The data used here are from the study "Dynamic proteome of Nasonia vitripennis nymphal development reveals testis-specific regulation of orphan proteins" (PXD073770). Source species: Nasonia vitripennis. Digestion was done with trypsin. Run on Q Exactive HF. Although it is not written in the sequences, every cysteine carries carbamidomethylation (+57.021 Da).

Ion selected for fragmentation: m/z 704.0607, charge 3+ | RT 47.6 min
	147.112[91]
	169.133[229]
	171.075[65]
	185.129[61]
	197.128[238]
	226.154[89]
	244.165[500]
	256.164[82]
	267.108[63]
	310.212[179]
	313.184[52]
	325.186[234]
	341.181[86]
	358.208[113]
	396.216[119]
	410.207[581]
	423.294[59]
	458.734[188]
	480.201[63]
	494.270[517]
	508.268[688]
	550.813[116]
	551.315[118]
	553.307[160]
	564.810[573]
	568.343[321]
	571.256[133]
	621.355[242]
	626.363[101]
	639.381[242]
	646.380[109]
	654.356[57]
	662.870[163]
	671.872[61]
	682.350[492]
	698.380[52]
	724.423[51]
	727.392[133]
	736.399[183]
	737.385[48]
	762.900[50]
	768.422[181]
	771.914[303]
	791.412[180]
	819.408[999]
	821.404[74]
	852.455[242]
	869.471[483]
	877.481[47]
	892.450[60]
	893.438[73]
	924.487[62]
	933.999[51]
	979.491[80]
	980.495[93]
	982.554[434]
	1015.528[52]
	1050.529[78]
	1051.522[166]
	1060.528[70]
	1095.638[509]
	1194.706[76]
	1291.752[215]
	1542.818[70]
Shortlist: {"QRGELAITLLVHYKDEPK": "highly likely, 90%"}
Explained intensity: 38%
Stretches of unproven order: Q1-I7, H12-E16
What each peak is:
147.112 → y1+
226.154 → y2-H2O+
244.165 → y2+
458.734 → y7++
508.268 → y8++
564.810 → y9++
621.355 → y10++
662.870 → y11-H2O++
671.872 → y11++
698.380 → precursor-NH3+++
768.422 → b7+
852.455 → b8-NH3+
869.471 → b8+
933.999 → b16++
982.554 → b9+
1015.528 → y8+
1095.638 → b10+
1194.706 → b11+